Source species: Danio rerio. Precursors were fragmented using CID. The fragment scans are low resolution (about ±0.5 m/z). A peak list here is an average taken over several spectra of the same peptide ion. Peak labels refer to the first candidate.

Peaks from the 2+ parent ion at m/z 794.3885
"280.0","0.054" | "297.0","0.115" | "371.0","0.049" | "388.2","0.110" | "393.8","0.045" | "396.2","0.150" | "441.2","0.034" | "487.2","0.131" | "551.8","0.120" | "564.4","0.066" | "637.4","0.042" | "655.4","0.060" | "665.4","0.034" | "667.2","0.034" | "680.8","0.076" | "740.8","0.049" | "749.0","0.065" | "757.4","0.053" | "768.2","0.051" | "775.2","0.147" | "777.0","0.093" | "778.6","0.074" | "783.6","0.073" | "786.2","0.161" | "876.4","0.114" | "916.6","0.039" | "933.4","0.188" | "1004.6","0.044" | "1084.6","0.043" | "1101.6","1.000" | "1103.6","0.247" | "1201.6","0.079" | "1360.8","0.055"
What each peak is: 564.4: y4 | 665.4: y5 +T | 876.4: y7 +PN | 933.4: y8 +G | 1004.6: y9 +A | 1101.6: y10 +P | 1360.8: y12 +C[Carbamidomethyl]V | 680.8: y12²⁺ | 388.2: b3 +VQC[Carbamidomethyl] | 487.2: b4 +V | 655.4: b6 +PA | 916.6: y8-NH3 | 1084.6: y10-NH3 | 371.0: b3-NH3 | 637.4: b6-H2O
Matches:
* VQC[Carbamidomethyl]VPAGPNTFQNR (99%)
Modified residues: carbamidomethylation on C3 | Calculated monoisotopic mass: 1586.7624 Da | Explained intensity: 56%